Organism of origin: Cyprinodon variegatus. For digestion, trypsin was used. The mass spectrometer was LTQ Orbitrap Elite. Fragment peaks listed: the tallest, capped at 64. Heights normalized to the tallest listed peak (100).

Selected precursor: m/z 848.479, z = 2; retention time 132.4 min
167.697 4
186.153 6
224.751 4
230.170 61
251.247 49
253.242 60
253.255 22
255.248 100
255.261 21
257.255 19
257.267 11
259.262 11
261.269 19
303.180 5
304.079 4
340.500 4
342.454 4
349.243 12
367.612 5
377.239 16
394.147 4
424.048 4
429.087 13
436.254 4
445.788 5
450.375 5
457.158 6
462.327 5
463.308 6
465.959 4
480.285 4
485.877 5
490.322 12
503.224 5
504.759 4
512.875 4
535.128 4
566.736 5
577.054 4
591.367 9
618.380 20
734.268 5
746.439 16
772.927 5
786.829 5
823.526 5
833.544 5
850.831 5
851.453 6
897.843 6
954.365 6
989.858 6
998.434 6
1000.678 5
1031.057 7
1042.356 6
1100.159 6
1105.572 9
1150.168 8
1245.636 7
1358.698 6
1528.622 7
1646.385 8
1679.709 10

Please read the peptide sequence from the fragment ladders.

Precursor (2+) at m/z 848.479: neutral mass 1694.943 Da.

y ions: C-terminus first, starting mass water plus a proton (19.018):
y2 463.308: +444.290 = a gap that fits K(+229.16) + S (order open)
y3 591.367: +128.059 = Q
y5 851.453: +260.086 = a gap that fits E + M (order open)
Remainder from the last y ion to MH+: 844.50 = residues left unassigned

Starting from a proton (1.007), the b series reads from the N-terminus:
b1 377.239: +376.232 = F with the terminal +229.16
b2 490.322: +113.083 = L/I
b3 618.380: +128.058 = Q
b4 746.439: +128.059 = Q

Joining the ladders at b 746.439 and y 851.453: 99.07 = V

These singly charged ions give only part of the sequence: [+229.1629]-FLQQV[gap 260.086]Q[gap 444.290]. Leu and Ile weigh the same, so both are written L.

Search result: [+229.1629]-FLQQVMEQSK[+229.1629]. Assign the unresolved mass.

ME accounts for the 260.086 gap (calc. 260.083).
SK[+229.1629] accounts for the 444.290 gap (calc. 444.290).
Total: 1694.943 Da calculated, 1694.943 Da from the precursor.

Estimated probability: 99%
Ion assignments: 230.170 = intact tag; 349.243 = a1; 377.239 = b1; 462.327 = a2; 463.308 = y2; 490.322 = b2; 591.367 = y3; 618.380 = b3; 746.439 = b4; 851.453 = y5